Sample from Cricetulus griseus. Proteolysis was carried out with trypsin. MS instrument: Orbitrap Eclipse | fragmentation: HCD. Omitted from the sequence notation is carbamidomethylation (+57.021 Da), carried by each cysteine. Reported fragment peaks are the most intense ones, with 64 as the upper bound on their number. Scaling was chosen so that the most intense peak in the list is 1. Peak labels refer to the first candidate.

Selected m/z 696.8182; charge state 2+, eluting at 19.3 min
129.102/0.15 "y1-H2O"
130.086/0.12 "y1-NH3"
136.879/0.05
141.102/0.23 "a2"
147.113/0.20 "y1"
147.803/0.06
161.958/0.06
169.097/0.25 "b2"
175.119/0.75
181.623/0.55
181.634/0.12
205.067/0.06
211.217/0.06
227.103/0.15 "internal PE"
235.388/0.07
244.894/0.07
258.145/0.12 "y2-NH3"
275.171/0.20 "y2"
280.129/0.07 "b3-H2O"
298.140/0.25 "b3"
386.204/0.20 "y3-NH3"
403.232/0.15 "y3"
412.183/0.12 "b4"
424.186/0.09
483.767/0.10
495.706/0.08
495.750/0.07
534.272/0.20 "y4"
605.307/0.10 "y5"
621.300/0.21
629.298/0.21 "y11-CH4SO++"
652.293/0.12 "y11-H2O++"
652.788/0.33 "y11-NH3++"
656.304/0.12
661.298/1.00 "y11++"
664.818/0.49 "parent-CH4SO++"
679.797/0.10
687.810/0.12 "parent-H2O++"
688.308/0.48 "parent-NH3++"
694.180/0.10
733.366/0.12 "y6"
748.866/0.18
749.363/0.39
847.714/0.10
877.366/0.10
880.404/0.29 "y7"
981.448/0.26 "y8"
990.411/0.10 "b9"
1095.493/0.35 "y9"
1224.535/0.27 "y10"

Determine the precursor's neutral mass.
M = (m/z − 1.00728) × 2 = 1391.622 Da.

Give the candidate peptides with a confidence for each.
1) APENTM[+15.9949]QAMQQK, 98%

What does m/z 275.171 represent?
The m/z 275.171 peak is y2, meaning the last 2 residues (QK), charge 1+.

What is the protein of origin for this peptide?
Actinin, alpha 1 (Actn1, A0A8C2M8H1), residues 301 to 312 (other genes whose proteins hold it: 1).

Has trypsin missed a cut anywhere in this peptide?
None present.

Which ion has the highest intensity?
The ion observed at m/z 661.298 is y11++. It represents the last 11 residues (PENTMQAMQQK), charge 2+.